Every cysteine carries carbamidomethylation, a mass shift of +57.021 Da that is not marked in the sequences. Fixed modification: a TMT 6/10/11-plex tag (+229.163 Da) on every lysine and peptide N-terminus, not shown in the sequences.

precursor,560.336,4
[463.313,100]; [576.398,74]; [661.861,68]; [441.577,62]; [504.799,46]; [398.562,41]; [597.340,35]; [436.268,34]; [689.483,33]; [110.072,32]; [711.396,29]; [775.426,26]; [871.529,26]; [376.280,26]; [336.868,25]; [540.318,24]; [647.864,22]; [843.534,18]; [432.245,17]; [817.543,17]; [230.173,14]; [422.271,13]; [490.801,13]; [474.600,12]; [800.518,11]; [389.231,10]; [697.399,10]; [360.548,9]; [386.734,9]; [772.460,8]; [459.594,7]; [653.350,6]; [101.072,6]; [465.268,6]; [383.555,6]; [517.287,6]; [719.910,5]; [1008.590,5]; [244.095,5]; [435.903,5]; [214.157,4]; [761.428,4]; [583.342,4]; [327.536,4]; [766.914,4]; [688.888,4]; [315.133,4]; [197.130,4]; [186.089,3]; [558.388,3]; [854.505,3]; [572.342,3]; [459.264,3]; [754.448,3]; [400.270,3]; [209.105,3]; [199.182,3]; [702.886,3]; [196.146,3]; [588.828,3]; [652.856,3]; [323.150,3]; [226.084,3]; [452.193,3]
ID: RGEISVHANEVQILSK, confident, 99%
Formula: C92[13C]8H170N26[15N]2O29
Monoisotopic mass: 2237.2898 Da
Backbone bonds with an ion: 12 of 15
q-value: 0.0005
Order not shown by the fragments: R1-E3, I4-S5
Annotated peaks: 101.072 = immonium Q; 110.072 = immonium H; 186.089 = int AN; 209.105 = int HA; 226.084 = int NE-H2O; 230.173 = intact tag; 244.095 = int NE; 315.133 = int ANE; 323.150 = int HAN; 336.868 = b7^3+; 360.548 = b8^3+; 376.280 = y1; 386.734 = b5^2+; 398.562 = b9^3+; 400.270 = y5-H2O^2+; 436.268 = b6^2+; 441.577 = b10^3+; 452.193 = int HANE; 463.313 = y2; 474.600 = b11^3+; 504.799 = b7^2+; 517.287 = b12^3+; 540.318 = b8^2+; 558.388 = y3-H2O; 572.342 = b3; 576.398 = y3; 588.828 = b9-NH3^2+; 597.340 = b9^2+; 652.856 = b10-H2O^2+; 653.350 = b10-NH3^2+; 661.861 = b10^2+; 689.483 = y4; 702.886 = b11-NH3^2+; 711.396 = b11^2+; 754.448 = b5-H2O; 766.914 = b12-NH3^2+; 772.460 = b5; 775.426 = b12^2+; 800.518 = y5-NH3; 817.543 = y5; 843.534 = a6; 854.505 = b6-NH3; 871.529 = b6; 1008.590 = b7

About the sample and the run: Material from Desulfitobacterium hafniense DCB-2 was analysed. Conditions of this sample: strain: DCB-2; material: cells; extract: OFF-Gel peptide fraction; fraction: 09. The protease used was trypsin. Precursors were fragmented using HCD; instrument: Orbitrap Fusion Lumos.